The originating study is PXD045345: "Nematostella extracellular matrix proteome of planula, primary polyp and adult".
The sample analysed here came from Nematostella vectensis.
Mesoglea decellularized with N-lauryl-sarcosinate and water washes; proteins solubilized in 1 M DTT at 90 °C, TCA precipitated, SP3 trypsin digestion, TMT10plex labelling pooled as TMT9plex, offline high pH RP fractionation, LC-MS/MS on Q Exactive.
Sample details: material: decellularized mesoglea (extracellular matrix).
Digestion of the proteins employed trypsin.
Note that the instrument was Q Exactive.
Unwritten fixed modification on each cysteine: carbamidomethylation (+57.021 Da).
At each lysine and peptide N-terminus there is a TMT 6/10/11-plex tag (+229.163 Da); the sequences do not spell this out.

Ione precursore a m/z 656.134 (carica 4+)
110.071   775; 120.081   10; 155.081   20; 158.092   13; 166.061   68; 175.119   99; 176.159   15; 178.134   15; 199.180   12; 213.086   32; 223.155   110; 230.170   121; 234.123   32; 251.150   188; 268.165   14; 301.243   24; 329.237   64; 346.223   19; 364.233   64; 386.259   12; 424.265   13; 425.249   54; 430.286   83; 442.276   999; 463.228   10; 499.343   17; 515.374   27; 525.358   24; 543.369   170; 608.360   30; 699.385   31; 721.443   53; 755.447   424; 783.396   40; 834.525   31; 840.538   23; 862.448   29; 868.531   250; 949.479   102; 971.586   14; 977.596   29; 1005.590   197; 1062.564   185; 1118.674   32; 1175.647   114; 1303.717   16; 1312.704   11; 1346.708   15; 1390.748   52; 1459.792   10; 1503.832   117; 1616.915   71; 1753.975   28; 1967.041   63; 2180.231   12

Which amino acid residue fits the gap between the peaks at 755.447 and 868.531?
The separation is 113.084, consistent with leucine or isoleucine (L/I) at residue mass 113.084.

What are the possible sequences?
VTIPDIHIISYKPEDPGIR (confidence 99%)

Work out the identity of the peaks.
175.12,y1 +R
442.28,y4 +PGI
783.40,y7 +PED
1303.72,y9 +YK
1390.75,y10 +S
1503.83,y11 +I
1616.92,y12 +I
1753.98,y13 +H
329.24,b1 +V
430.29,b2 +T
543.37,b3 +I
755.45,b5 +PD
868.53,b6 +I
1005.59,b7 +H
1118.67,b8 +I
2180.23,b15
158.09,y1-NH3
424.27,y4-H2O
425.25,y4-NH3
525.36,b3-H2O
301.24,a1
515.37,a3
840.54,a6
977.60,a7
155.08,internal-PG
213.09,internal-PD
223.16,internal-IH-CO
251.15,internal-IH
268.17,internal-PGI
364.23,internal-IHI
463.23,internal-PDIH
608.36,internal-SYK
699.39,internal-KPED
721.44,internal-ISYK
110.07,immonium H
230.17,intact tag

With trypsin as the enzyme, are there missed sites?
No site was missed.

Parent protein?
Dystroglycan 1 (NEMVEDRAFT_v1g244701, A7SEJ5), residues 1345 to 1363.

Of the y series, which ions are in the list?
y1, y4, y7, y9, y10, y11, y12 and y13.

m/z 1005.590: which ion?
Peak m/z 1005.590 -> b7: the first 7 residues (VTIPDIH), charge 1+.